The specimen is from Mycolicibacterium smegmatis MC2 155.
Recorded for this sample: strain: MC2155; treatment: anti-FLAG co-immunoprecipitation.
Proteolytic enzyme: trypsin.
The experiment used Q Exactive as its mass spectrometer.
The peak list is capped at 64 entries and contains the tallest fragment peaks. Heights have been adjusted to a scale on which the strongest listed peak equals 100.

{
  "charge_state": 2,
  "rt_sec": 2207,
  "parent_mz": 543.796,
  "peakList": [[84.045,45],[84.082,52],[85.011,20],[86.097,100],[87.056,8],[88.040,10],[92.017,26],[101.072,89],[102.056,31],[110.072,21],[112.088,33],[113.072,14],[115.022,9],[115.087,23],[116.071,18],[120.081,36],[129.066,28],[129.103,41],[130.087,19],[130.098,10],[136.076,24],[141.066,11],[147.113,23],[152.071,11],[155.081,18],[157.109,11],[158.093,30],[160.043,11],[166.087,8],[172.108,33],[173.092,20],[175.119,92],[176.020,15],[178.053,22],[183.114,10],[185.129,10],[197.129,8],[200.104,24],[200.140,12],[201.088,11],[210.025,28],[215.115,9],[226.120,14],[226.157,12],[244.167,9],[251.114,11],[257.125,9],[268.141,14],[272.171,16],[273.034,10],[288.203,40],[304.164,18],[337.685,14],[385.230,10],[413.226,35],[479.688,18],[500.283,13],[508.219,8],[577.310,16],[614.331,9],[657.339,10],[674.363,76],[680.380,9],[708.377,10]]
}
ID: GAQRPPTFGR 99%
Calculated mass: 1085.5730 Da; Explained intensity: 39%; Cleavages seen: 6 of 9
Peak assignments: imm(Q-17) 84.045, a2 101.072, imm(R-17) 112.088, imm(F) 120.081, b2 129.066, y1-18 157.109, y1-17 158.093, y1 175.119, y2-17 215.115, b3 257.125, y6^2 337.685, a4 385.230, b4 413.226, y5 577.310, y6-17 657.339, y6 674.363, a7 680.380, b7 708.377